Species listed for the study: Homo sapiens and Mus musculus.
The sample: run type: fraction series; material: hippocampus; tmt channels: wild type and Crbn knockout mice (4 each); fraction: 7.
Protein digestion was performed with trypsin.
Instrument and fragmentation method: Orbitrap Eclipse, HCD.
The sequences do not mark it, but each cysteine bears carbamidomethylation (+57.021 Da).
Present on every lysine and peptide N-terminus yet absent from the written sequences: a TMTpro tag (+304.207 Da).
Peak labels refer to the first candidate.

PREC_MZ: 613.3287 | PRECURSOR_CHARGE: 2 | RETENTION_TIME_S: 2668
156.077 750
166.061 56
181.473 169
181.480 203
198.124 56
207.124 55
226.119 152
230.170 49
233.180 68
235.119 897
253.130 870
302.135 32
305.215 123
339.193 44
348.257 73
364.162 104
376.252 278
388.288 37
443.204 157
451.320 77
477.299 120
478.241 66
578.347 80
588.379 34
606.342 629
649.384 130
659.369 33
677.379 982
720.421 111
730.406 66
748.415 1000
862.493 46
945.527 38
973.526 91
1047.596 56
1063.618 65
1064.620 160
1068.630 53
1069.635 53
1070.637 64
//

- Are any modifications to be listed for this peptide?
  None.

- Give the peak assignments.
  156.077 y1; 253.130 y2; 478.241 y4; 376.252 b1; 477.299 b2; 606.342 b3; 677.379 b4; 748.415 b5; 973.526 b7; 235.119 y2-H2O; 364.162 y3-NH3; 659.369 b4-H2O; 730.406 b5-H2O; 348.257 a1; 578.347 a3; 649.384 a4; 720.421 a5; 945.527 a7; 198.124 PQ-CO internal; 226.119 PQ internal; 302.135 TEA internal; 305.215 whole tag

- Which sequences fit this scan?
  {"ATEAAPQPH": "99%"}

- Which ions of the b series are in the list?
  b1, b2, b3, b4, b5 and b7.

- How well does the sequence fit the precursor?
  With a calculated m/z of 613.3284, the error comes to +0.4 ppm.

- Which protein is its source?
  Cell cycle and apoptosis regulator protein 2 (Ccar2, Q8VDP4, Mus musculus), residues 447 to 455.